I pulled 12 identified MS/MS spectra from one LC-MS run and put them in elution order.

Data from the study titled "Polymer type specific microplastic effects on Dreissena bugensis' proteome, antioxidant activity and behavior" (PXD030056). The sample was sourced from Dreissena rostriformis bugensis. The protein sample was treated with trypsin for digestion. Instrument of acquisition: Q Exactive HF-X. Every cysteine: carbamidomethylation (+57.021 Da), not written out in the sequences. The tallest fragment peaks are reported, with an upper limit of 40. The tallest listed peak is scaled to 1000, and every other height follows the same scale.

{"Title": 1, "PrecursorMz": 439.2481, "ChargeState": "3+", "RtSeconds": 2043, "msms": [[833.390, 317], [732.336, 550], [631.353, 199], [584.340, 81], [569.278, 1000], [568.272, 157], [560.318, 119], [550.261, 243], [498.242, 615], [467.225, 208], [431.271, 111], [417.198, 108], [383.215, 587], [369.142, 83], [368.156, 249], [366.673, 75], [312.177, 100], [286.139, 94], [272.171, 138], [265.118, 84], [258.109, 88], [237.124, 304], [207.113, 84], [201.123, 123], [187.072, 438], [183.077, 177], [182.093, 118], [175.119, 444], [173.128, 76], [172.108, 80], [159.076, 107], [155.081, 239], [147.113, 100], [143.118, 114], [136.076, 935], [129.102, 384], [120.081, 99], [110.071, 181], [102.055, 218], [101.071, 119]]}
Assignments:
mz,ion
175.119,y(1)+
102.055,imm(E)
631.353,y(5)+
560.318,y(4)+
101.071,imm(Q)
431.271,y(3)+
584.340,b(6)+
Leading candidate: KGLDGLTAEQKR (prob. 90%)
Formula: C55H98N18O19
Explained intensity: 14%
Observed mass: 1314.722 Da
Order not fixed by the main ion series: K1-L6, Q10-K11
Another precursor seems to contribute: QAGEVTYADAHR, charge 3, m/z 439.88; its peaks: y(2)+ 312.177, y(3)+ 383.215, y(4)+ 498.242, y(5)+ 569.278, y(7)+ 833.390

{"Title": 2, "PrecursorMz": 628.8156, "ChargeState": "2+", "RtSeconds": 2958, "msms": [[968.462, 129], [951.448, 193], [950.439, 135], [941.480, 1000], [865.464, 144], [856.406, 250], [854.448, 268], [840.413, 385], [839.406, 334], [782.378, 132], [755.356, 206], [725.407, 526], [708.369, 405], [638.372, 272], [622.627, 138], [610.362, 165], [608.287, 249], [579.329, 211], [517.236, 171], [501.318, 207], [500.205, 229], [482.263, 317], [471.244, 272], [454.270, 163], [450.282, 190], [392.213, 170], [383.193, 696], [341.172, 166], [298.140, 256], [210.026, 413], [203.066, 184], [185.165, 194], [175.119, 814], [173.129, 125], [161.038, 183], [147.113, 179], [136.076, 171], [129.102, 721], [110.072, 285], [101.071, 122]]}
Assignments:
mz,ion
941.480,y(8)+
175.119,y(1)+
725.407,y(6)+
110.072,imm(H)
638.372,y(5)+
471.244,y(8)++
854.448,y(7)+
298.140,b(3)-H2O+
501.318,y(4)+
203.066,b(2)+
Leading candidate: DSISESHLNVR (prob. 99%)
Formula: C51H85N17O20
Explained intensity: 36%
Observed mass: 1255.617 Da
Order not fixed by the main ion series: D1-S2, L8-V10

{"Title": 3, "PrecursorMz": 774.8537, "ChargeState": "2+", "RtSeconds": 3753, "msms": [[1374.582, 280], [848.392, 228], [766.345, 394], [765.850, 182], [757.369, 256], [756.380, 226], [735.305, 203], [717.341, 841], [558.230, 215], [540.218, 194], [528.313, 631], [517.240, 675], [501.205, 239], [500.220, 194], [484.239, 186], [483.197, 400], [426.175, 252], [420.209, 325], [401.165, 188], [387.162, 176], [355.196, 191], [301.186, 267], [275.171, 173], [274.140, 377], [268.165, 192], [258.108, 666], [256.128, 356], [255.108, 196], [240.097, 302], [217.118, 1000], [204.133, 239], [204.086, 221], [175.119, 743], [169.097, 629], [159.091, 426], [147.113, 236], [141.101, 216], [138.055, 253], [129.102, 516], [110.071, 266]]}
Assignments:
mz,ion
717.341,y(12)++
175.119,y(1)+
483.197,b(4)-H2O+
766.345,parent-NH3++
1374.582,b(12)+
501.205,b(4)+
848.392,y(7)+
735.305,y(6)+
255.108,b(2)-NH3+
765.850,parent-H2O++
387.162,b(3)+
Leading candidate: DRDNSLLMAENDR (prob. 99%)
Formula: C60H101N21O25S
Explained intensity: 28%
Observed mass: 1547.693 Da
Order not fixed by the main ion series: R2-D3, S5-L6, M8-D12

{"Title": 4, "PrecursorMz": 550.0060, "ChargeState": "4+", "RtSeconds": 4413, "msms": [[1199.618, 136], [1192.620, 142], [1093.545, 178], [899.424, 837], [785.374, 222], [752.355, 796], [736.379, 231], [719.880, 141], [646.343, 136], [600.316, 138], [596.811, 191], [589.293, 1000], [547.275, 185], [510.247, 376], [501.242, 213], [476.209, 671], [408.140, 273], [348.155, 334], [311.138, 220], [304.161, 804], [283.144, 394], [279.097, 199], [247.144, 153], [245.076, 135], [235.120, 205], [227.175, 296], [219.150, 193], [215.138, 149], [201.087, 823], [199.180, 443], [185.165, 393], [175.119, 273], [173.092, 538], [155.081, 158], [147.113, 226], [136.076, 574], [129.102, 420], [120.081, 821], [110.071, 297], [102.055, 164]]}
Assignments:
mz,ion
136.076,imm(Y)
129.102,y(1)-H2O+
510.247,y(9)++
110.071,imm(H)
408.140,b(3)+
147.113,y(1)+
785.374,y(7)+
501.242,y(9)-H2O++
279.097,b(2)+
102.055,imm(E)
Leading candidate: YDEITQALEDPHTGDEVHK (prob. 90%)
Formula: C94H141N25O36
Explained intensity: 21%
Observed mass: 2195.995 Da
Order not fixed by the main ion series: Y1-D2, I4-D10, P11-H12, T13-H18

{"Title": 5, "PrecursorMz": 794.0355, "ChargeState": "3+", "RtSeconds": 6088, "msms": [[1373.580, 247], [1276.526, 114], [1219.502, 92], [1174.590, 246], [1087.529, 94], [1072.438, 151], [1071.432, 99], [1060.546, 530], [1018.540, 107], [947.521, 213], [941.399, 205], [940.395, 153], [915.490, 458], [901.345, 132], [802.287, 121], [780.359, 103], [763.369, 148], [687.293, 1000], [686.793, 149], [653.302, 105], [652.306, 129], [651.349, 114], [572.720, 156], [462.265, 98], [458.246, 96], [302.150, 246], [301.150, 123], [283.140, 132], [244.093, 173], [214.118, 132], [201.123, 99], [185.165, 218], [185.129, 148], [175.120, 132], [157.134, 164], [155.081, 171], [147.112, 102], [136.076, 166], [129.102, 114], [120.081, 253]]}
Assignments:
mz,ion
120.081,imm(F)
947.521,y(8)+
136.076,imm(Y)
572.720,b(9)++
901.345,b(7)+
802.287,b(6)+
129.102,y(1)-H2O+
1018.540,y(9)+
147.112,y(1)+
Leading candidate: HM[+15.9949]DICEVNEAFAPQYLAVEK (prob. 90%)
Formula: C104H158N26O34S2
Explained intensity: 18%
Observed mass: 2379.085 Da
Order not fixed by the main ion series: H1-E6, N8-E9, A10-F11, P13-E19

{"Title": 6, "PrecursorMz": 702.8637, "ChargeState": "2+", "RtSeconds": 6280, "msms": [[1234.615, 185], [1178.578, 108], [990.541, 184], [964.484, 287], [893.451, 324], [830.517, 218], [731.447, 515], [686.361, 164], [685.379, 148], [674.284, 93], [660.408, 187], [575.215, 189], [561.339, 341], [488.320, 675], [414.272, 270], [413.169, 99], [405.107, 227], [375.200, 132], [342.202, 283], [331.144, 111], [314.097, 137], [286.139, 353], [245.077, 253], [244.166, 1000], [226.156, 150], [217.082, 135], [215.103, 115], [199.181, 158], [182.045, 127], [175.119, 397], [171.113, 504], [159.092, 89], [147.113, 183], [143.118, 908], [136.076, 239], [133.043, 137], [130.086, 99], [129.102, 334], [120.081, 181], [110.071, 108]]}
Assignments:
mz,ion
244.166,y(2)+
143.118,a(2)+
731.447,y(7)+
171.113,b(2)+
286.139,b(3)+
561.339,y(5)+
129.102,y(1)-H2O+
414.272,y(4)+
245.077,internal DE
405.107,internal DEC
830.517,y(8)+
575.215,b(5)+
660.408,y(6)+
1234.615,y(11)+
990.541,y(9)+
147.113,y(1)+
120.081,imm(F)
226.156,y(2)-H2O+
133.043,imm(C(cam))
217.082,internal DE-CO
375.200,internal AVFG
215.103,internal VD
331.144,internal CVA
130.086,y(1)-NH3+
674.284,b(6)+
Leading candidate: AVDECVAVFGLPK (prob. 99%)
Formula: C63H101N15O19S
Explained intensity: 68%
Observed mass: 1403.713 Da
Order not fixed by the main ion series: A1-V2, G10-L11

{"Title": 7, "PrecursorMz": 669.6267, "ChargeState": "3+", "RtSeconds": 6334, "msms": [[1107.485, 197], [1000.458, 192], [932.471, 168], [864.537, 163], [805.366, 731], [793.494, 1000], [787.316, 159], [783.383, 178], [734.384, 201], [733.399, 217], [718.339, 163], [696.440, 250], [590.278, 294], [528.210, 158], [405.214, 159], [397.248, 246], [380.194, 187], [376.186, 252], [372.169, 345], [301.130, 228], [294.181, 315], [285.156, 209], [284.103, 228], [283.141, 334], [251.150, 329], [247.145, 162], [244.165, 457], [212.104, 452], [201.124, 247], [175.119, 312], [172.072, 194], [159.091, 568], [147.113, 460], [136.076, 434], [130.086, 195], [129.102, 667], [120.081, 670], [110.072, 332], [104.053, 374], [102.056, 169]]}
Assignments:
mz,ion
805.366,y(7)+
129.102,y(1)-H2O+
159.091,imm(W)
147.113,y(1)+
104.053,imm(M)
372.169,b(3)+
590.278,y(5)+
284.103,b(2)-NH3+
301.130,b(2)+
285.156,internal LGN
1107.485,y(10)+
130.086,y(1)-NH3+
102.056,imm(E)
718.339,y(6)+
787.316,b(6)+
Leading candidate: WNAWNDLGNMSQDEAQK (prob. 99%)
Formula: C85H123N25O30S
Explained intensity: 40%
Observed mass: 2005.858 Da
Order not fixed by the main ion series: W1-N2, W4-D6, G8-M10, D13-Q16

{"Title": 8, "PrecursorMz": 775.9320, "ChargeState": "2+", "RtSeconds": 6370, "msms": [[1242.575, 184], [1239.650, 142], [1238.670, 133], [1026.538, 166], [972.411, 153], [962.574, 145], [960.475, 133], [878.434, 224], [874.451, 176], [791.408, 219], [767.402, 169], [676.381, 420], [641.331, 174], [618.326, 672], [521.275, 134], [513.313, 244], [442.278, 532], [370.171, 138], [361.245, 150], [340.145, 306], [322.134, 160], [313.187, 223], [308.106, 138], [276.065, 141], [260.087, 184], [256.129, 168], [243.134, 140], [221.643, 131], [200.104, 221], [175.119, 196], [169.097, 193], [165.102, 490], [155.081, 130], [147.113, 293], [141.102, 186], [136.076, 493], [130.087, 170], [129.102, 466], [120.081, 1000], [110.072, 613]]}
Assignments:
mz,ion
120.081,imm(F)
129.102,y(1)-H2O+
676.381,y(11)++
147.113,y(1)+
313.187,b(3)+
200.104,b(2)+
641.331,y(5)+
130.087,y(1)-NH3+
1238.670,y(10)+
Leading candidate: QAILENLKFEFAK (prob. 90%)
Formula: C73H115N17O20
Explained intensity: 30%
Observed mass: 1549.849 Da
Order not fixed by the main ion series: Q1-A2, L4-K8, F9-A12

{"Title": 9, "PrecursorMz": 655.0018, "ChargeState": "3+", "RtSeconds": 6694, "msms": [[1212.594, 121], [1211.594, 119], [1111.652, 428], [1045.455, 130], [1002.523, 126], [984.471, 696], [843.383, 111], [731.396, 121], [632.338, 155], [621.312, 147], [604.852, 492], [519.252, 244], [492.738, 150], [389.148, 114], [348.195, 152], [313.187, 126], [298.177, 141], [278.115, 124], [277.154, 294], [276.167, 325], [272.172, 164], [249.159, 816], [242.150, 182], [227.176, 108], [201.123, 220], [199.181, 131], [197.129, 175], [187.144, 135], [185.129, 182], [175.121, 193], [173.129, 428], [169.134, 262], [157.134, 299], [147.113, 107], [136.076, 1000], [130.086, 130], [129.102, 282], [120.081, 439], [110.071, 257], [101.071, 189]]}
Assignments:
mz,ion
136.076,imm(Y)
249.159,a(2)+
984.471,y(7)+
277.154,b(2)+
110.071,imm(H)
175.121,y(1)+
101.071,imm(Q)
272.172,y(2)+
348.195,b(3)+
492.738,y(7)++
621.312,y(4)+
313.187,internal AIQ
1212.594,y(9)+ isotope
1211.594,y(9)+
Leading candidate: YIAIQYNLPEHWYPR (prob. 99%)
Formula: C95H131N23O23
Explained intensity: 44%
Observed mass: 1961.984 Da
Order not fixed by the main ion series: Y1-I2, I4-Y6, N7-L8, P9-H11, W12-Y13

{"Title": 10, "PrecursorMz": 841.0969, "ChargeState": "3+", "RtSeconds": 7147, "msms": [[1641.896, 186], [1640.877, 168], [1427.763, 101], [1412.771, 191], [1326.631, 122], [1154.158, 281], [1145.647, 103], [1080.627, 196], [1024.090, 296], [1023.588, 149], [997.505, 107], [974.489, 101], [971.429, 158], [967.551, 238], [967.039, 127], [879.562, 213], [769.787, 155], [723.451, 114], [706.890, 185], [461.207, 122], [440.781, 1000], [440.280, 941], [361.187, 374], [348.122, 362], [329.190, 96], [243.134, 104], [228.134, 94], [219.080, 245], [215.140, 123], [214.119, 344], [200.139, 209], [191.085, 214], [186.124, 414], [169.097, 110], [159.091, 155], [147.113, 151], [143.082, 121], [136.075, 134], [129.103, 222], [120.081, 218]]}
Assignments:
mz,ion
348.122,b(3)+
219.080,b(2)+
129.103,y(1)-H2O+
191.085,a(2)+
1412.771,y(12)+
706.890,y(12)++
147.113,y(1)+
461.207,b(4)+
974.489,y(17)++
Leading candidate: SMEILEGM[+15.9949]TTPLDLNDRESLLK (prob. 90%)
Formula: C106H181N27O39S2
Explained intensity: 20%
Observed mass: 2520.269 Da
Order not fixed by the main ion series: S1-M2, E6-T10, P11-L21

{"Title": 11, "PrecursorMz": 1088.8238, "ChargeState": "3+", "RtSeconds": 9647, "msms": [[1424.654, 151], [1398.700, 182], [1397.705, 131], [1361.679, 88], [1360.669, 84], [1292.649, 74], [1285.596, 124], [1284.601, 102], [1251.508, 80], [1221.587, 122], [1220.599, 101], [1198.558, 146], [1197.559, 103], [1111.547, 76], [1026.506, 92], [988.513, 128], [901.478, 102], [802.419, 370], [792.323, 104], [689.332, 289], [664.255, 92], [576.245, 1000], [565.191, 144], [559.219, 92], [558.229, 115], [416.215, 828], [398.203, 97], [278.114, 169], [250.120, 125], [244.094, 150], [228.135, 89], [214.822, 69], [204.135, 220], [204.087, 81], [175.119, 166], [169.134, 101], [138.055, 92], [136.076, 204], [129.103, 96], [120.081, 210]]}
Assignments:
mz,ion
576.245,y(5)+
416.215,y(4)+
802.419,y(7)+
689.332,y(6)+
204.135,y(2)+
120.081,imm(F)
136.076,imm(Y)
278.114,b(2)+
1424.654,y(13)+
565.191,b(5)+
988.513,y(9)+
250.120,a(2)+
558.229,y(5)-H2O+
792.323,b(7)+
901.478,y(8)+
1220.599,y(11)+
398.203,y(4)-H2O+
129.103,y(1)-H2O+
559.219,y(5)-NH3+
664.255,b(6)+
228.135,internal VQ
1361.679,y(13)-CH4SO+ isotope
1360.669,y(13)-CH4SO+
1251.508,b(12)+
Leading candidate: NYDGDVQSDSVAQGFGSLGM[+15.9949]MTSVLICPDGK (prob. 85%)
Formula: C136H214N36O51S3
Explained intensity: 73%
Observed mass: 3263.450 Da
Order not fixed by the main ion series: N1-Y2, D3-D5, S8-A12, Q13-L18, G19-M20, M21-T22, P28-D29, G30-K31

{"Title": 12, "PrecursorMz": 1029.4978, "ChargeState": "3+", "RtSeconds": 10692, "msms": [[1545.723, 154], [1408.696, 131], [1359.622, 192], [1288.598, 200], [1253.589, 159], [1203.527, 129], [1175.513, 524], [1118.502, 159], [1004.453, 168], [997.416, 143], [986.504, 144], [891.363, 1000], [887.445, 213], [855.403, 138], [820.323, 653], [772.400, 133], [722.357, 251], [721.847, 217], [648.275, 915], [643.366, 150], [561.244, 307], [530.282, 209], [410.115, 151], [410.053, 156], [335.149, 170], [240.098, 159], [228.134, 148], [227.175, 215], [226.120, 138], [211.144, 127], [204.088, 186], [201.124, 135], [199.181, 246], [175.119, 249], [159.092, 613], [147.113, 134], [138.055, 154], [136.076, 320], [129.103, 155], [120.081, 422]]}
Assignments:
mz,ion
891.363,y(8)+
648.275,y(5)+
820.323,y(7)+
159.092,imm(W)
1175.513,y(11)+
561.244,y(4)+
175.119,y(1)+
199.181,a(2)+
227.175,b(2)+
887.445,b(8)+
530.282,b(5)+
1288.598,y(12)+
1359.622,y(13)+
335.149,y(2)+
1004.453,y(9)+
1118.502,y(10)+
1545.723,y(14)+
643.366,b(6)+
228.134,internal VQ
986.504,b(9)+
201.124,internal LS
772.400,b(7)+
Leading candidate: LLSSEIEDVQEQAVWALGNIAGDSPECR (prob. 99%)
Formula: C131H208N36O48S
Explained intensity: 68%
Observed mass: 3085.472 Da
Order not fixed by the main ion series: S3-E5, Q10-V14, G22-D23, P25-E26